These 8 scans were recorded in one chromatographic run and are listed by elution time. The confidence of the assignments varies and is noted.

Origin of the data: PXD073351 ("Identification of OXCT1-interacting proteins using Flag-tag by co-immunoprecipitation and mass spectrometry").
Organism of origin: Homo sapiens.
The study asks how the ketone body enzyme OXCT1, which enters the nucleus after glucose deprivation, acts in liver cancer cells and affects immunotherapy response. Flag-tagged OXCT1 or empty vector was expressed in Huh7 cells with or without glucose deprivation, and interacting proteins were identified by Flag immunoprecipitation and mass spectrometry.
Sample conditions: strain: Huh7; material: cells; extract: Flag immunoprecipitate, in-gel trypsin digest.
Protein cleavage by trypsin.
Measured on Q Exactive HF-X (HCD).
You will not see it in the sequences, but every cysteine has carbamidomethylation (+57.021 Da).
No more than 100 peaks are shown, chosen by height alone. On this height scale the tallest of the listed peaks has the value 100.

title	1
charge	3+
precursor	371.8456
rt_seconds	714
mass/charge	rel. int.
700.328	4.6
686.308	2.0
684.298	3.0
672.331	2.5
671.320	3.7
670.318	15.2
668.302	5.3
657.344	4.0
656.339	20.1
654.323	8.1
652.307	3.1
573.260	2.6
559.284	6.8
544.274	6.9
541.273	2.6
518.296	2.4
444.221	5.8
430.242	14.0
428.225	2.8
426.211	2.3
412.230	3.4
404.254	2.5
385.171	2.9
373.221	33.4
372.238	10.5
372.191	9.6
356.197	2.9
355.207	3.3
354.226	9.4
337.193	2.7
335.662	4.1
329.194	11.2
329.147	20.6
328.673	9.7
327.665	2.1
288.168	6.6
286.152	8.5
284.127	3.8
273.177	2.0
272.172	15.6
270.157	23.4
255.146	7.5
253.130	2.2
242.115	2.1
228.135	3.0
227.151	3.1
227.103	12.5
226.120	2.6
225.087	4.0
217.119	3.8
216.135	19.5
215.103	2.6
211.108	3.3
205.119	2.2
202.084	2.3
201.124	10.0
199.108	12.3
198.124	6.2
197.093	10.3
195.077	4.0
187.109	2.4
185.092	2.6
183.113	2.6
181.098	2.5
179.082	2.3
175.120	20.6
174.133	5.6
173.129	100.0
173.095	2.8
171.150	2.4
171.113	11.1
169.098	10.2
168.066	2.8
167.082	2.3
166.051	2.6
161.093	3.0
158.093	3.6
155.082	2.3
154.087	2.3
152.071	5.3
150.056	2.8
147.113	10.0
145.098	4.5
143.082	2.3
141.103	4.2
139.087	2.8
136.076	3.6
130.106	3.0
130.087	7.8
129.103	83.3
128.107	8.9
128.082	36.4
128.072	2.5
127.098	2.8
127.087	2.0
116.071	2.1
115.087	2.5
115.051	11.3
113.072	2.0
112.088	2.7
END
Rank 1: [+42.0106]-AASPGSGSANPR
Probability: 40%
Lower-ranked matches: EEAPQSEAPR (5%)
The fragments do not clearly separate these candidates.
Measured neutral mass: 1112.515 Da
Marked peaks, assuming the first: 175.12 is y1, 272.17 is y2, 544.27 is y5, 185.09 is b2, 158.09 is y1-NH3, 255.15 is y2-NH3, 670.32 is y7-H2O, 335.66 is y7-H2O^2+, 167.08 is b2-H2O, 112.09 is Imm-R-NH3, 273.18 is y2 isotope, 671.32 is y7-H2O isotope

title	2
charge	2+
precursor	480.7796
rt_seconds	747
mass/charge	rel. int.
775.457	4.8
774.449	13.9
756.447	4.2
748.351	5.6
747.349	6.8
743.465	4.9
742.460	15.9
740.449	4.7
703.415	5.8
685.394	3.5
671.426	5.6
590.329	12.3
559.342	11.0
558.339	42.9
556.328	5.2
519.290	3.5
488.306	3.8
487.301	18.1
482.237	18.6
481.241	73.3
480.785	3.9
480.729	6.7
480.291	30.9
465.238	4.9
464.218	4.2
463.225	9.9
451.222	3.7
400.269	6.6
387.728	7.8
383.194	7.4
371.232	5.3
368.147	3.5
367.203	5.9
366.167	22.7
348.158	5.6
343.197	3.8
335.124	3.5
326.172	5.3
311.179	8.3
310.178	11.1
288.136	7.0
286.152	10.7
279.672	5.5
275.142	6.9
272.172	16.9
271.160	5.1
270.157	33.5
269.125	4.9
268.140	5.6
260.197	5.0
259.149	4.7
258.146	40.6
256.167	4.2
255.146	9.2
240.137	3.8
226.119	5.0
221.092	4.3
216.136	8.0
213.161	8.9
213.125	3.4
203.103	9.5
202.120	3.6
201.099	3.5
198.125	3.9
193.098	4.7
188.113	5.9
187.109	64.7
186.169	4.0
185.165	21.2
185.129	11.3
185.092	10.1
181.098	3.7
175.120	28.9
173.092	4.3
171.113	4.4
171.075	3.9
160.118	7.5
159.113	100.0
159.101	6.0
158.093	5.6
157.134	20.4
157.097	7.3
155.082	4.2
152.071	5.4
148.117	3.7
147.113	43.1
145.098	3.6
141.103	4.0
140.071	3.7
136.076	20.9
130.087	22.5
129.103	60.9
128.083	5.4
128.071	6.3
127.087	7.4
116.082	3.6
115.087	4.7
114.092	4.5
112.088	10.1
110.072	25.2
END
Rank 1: KELAKDTR
Probability: 90%
Modified residues: none
Cleavages seen: 5 of 7
Measured neutral mass: 959.545 Da
Marked peaks: 175.12 is y1, 519.29 is y4, 590.33 is y5, 703.42 is y6, 258.15 is b2, 371.23 is b3, 685.39 is b6, 343.20 is b6^2+, 158.09 is y1-NH3, 240.14 is b2-H2O, 213.13 is b4-NH3^2+, 112.09 is Imm-R-NH3, 259.15 is b2 isotope

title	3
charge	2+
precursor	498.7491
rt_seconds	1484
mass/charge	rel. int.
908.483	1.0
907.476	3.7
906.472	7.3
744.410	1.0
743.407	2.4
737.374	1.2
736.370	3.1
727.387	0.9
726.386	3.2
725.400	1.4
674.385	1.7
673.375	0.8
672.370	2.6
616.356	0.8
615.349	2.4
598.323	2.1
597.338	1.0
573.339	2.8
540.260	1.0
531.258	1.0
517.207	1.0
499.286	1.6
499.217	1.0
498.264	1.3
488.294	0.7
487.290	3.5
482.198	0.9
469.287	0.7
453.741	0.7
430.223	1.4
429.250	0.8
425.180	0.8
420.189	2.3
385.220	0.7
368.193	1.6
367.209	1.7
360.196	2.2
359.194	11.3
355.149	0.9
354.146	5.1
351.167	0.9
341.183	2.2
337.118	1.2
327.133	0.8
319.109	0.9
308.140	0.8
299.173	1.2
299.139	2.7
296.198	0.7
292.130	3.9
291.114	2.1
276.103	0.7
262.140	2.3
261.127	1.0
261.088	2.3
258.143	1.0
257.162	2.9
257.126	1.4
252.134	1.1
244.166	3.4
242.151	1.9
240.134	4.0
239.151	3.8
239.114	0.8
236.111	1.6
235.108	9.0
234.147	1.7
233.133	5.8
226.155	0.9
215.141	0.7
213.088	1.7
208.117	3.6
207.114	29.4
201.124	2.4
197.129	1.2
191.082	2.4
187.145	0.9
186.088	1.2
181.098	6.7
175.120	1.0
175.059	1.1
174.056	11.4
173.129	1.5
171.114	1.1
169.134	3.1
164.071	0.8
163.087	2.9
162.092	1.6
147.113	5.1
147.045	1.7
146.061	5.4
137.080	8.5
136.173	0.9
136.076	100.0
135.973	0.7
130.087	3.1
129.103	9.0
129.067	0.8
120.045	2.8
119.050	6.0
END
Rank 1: M[+15.9949]LGAM[+15.9949]QVSK
Probability: 90%
Modified residues: oxidation on M1 and oxidation on M5
Cleavages seen: 3 of 8
Measured neutral mass: 995.484 Da
Marked peaks: 147.11 is y1, 234.15 is y2, 736.37 is y7, 261.13 is b2, 129.10 is y1-H2O, 130.09 is y1-NH3, 615.35 is y6-CH4SO, 672.37 is y7-CH4SO, 197.13 is b2-CH4SO, 233.13 is a2, 616.36 is y6-CH4SO isotope, 673.38 is y7-CH4SO isotope, 737.37 is y7 isotope

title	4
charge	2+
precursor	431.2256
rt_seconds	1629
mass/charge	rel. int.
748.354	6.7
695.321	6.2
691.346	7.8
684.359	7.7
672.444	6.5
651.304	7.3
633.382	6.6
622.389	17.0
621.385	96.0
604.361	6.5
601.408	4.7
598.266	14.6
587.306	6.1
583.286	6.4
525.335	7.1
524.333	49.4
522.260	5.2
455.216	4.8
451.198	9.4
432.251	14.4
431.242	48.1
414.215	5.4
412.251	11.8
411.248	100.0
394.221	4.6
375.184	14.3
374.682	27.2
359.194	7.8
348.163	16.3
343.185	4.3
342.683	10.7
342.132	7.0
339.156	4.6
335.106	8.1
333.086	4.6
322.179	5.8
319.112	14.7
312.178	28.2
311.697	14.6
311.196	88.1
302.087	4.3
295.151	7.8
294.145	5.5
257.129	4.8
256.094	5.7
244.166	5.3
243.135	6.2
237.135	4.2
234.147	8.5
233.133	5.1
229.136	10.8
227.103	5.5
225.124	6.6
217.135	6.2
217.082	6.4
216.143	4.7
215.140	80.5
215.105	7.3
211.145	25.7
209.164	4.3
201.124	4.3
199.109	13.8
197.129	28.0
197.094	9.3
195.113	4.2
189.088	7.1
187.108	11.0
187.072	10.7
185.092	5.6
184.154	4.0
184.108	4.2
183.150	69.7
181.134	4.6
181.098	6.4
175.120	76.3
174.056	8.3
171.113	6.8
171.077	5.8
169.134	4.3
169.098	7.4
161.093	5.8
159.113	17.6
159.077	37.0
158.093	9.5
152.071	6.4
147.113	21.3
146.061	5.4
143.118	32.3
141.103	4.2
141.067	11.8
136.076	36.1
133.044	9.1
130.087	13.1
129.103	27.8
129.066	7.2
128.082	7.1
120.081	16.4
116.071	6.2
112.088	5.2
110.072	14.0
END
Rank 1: LPEDIM[+15.9949]K
Probability: 90%
Modified residues: oxidation on M6
Cleavages seen: 5 of 6
Measured neutral mass: 860.437 Da
Marked peaks: 147.11 is y1, 522.26 is y4, 651.30 is y5, 748.35 is y6, 374.68 is y6^2+, 211.15 is b2, 455.22 is b4, 129.10 is y1-H2O, 130.09 is y1-NH3, 587.31 is y5-CH4SO, 684.36 is y6-CH4SO, 342.68 is y6-CH4SO^2+, 322.18 is b3-H2O, 183.15 is a2, 184.15 is a2 isotope, 343.19 is y6-CH4SO^2+ isotope, 375.18 is y6^2+ isotope

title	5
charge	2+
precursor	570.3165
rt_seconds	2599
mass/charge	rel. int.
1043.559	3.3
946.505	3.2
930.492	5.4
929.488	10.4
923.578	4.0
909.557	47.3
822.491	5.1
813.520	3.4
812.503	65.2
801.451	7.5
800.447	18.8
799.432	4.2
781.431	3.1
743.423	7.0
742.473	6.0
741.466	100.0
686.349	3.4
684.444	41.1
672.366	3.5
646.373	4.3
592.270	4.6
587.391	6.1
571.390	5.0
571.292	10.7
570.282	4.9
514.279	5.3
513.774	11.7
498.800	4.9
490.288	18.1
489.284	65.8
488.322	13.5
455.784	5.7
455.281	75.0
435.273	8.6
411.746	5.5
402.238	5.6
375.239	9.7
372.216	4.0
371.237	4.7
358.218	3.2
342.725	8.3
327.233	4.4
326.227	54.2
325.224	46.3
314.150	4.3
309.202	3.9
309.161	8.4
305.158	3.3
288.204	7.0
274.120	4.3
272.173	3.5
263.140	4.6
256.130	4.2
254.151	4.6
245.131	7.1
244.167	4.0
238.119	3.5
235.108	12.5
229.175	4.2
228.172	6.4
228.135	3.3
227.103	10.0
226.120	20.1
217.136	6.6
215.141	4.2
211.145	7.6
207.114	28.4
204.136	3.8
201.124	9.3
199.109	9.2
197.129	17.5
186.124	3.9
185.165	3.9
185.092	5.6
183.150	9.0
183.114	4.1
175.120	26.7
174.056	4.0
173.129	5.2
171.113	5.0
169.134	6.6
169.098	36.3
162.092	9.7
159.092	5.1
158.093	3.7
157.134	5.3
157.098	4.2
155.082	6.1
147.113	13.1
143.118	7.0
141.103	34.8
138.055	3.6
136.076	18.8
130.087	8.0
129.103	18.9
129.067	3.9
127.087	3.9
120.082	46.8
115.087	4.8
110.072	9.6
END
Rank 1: LPEGPPNFLR
Probability: 90%
Modified residues: none
Cleavages seen: 8 of 9
Measured neutral mass: 1138.618 Da
Marked peaks: 175.12 is y1, 288.20 is y2, 435.27 is y3, 646.37 is y5, 743.42 is y6, 372.22 is y6^2+, 800.45 is y7, 929.49 is y8, 513.77 is y9^2+, 211.15 is b2, 158.09 is y1-NH3, 183.15 is a2, 120.08 is Imm-F, 514.28 is y9^2+ isotope, 801.45 is y7 isotope, 930.49 is y8 isotope

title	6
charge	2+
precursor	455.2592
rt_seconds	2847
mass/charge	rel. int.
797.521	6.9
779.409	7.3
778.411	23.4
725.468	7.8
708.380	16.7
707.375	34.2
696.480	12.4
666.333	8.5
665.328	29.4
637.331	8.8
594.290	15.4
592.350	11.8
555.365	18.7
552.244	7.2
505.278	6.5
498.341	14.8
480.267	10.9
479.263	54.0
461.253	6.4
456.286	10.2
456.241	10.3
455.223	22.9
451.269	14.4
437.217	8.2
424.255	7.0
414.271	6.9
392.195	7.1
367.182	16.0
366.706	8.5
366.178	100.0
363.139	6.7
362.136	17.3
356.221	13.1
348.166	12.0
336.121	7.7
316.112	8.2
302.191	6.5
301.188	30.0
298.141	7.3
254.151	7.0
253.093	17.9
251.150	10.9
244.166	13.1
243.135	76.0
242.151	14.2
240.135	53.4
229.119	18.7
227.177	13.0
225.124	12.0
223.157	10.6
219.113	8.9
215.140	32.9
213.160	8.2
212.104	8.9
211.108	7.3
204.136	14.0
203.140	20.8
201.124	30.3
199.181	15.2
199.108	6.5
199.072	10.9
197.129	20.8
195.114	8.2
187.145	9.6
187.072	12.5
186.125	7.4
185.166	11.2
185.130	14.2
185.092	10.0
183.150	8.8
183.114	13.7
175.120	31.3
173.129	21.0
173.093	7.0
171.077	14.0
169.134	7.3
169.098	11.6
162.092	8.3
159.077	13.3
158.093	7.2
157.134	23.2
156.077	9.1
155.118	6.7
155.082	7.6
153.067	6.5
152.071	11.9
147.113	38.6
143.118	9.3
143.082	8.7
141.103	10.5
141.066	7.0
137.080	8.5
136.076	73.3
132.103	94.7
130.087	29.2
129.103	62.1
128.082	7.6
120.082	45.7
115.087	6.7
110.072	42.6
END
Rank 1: IDHILDAL
Probability: 75%
Measured neutral mass: 908.504 Da
Marked peaks: 132.10 is y1, 203.14 is y2, 229.12 is b2, 366.18 is b3, 479.26 is b4, 240.14 is b4^2+, 592.35 is b5, 707.38 is b6, 778.41 is b7, 185.13 is y2-H2O, 211.11 is b2-H2O, 348.17 is b3-H2O, 461.25 is b4-H2O, 201.12 is a2, 451.27 is a4, 110.07 is Imm-H, 367.18 is b3 isotope, 480.27 is b4 isotope, 708.38 is b6 isotope, 779.41 is b7 isotope

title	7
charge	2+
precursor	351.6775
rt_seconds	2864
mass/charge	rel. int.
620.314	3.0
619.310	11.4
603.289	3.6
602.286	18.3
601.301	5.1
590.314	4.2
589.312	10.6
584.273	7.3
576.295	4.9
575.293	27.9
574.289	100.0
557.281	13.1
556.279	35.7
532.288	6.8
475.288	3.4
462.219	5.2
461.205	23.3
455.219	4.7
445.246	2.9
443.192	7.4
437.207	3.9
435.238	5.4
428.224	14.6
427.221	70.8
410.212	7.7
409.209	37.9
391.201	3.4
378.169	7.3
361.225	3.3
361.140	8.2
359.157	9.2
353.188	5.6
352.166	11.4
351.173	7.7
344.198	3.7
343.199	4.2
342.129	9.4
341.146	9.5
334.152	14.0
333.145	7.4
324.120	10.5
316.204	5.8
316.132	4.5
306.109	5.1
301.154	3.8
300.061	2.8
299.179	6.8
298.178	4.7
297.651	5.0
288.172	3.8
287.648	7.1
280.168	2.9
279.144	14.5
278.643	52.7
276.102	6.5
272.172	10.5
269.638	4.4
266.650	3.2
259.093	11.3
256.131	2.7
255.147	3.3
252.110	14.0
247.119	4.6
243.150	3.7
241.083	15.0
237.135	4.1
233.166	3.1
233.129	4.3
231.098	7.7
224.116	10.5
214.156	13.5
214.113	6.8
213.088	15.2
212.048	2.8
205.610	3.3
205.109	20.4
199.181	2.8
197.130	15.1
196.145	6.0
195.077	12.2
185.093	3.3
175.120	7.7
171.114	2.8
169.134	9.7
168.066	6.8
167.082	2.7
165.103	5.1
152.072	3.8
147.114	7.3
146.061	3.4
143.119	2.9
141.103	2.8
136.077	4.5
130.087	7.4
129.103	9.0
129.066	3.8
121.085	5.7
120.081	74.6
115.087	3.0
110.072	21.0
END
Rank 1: none found
Measured neutral mass: 701.340 Da

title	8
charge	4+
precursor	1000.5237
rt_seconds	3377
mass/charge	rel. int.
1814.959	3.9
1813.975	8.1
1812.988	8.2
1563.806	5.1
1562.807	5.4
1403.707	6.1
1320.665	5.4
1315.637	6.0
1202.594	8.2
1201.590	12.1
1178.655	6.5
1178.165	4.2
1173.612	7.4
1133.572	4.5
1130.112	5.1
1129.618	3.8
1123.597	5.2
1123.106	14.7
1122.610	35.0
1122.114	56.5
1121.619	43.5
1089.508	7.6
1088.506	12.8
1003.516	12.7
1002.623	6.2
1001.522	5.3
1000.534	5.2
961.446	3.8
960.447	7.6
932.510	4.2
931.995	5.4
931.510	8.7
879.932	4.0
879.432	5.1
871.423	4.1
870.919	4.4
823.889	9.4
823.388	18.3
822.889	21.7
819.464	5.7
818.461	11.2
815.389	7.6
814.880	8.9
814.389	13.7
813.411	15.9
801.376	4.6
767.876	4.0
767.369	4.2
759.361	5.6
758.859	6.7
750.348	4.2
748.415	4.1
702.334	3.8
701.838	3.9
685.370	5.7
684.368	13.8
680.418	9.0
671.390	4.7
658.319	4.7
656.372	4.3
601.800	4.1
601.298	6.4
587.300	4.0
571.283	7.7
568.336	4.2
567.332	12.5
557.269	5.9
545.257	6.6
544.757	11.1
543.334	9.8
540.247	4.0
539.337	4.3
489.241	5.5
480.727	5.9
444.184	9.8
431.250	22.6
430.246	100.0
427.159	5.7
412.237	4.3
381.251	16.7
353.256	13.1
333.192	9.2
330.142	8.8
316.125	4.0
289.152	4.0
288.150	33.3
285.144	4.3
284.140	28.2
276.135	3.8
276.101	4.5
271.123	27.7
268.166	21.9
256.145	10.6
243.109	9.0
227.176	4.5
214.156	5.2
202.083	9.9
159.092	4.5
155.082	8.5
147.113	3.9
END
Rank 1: MRPWLEM[+15.9949]QINSNQIPGLIWINKEEMIFQIPWK
Probability: 99%
Modified residues: oxidation on M7
Cleavages seen: 20 of 31
Measured neutral mass: 3998.066 Da
Marked peaks: 147.11 is y1, 333.19 is y2, 430.25 is y3, 543.33 is y4, 671.39 is y5, 818.46 is y6, 1320.67 is y10, 1562.81 is y12, 1121.62 is y18^2+, 1178.17 is y19^2+, 288.15 is b2, 571.28 is b4, 684.37 is b5, 813.41 is b6, 960.45 is b7, 480.73 is b7^2+, 1088.51 is b8, 544.76 is b8^2+, 1201.59 is b9, 601.30 is b9^2+, 1315.64 is b10, 658.32 is b10^2+, 701.84 is b11^2+, 758.86 is b12^2+, 822.89 is b13^2+, 879.43 is b14^2+, 412.24 is y3-H2O, 1173.61 is y9-H2O, 271.12 is b2-NH3, 750.35 is b12-NH3^2+, 870.92 is b14-NH3^2+, 656.37 is a5, 155.08 is int. PG, 202.08 is int. NS, 227.18 is int. LI, 243.11 is int. NQ, 256.15 is int. PW-CO, 268.17 is int. IPG, 276.10 is int. M[+15.9949]Q, 276.14 is int. FQ, 284.14 is int. PW, 316.13 is int. NSN, 330.14 is int. SNQ, 381.25 is int. IPGL, 444.18 is int. NSNQ, 567.33 is int. PGLIW, 680.42 is int. PGLIWI, 159.09 is Imm-W, 285.14 is int. PW isotope, 289.15 is b2 isotope, 431.25 is y3 isotope, 545.26 is b8^2+ isotope, 568.34 is int. PGLIW isotope, 601.80 is b9^2+ isotope, 685.37 is b5 isotope, 702.33 is b11^2+ isotope, 759.36 is b12^2+ isotope, 819.46 is y6 isotope, 823.39 is b13^2+ isotope, 823.89 is b13^2+ 2nd isotope, 871.42 is b14-NH3^2+ isotope, 879.93 is b14^2+ isotope, 961.45 is b7 isotope, 1089.51 is b8 isotope, 1122.11 is y18^2+ isotope, 1122.61 is y18^2+ 2nd isotope, 1123.11 is y18^2+ 3rd isotope, 1202.59 is b9 isotope, 1563.81 is y12 isotope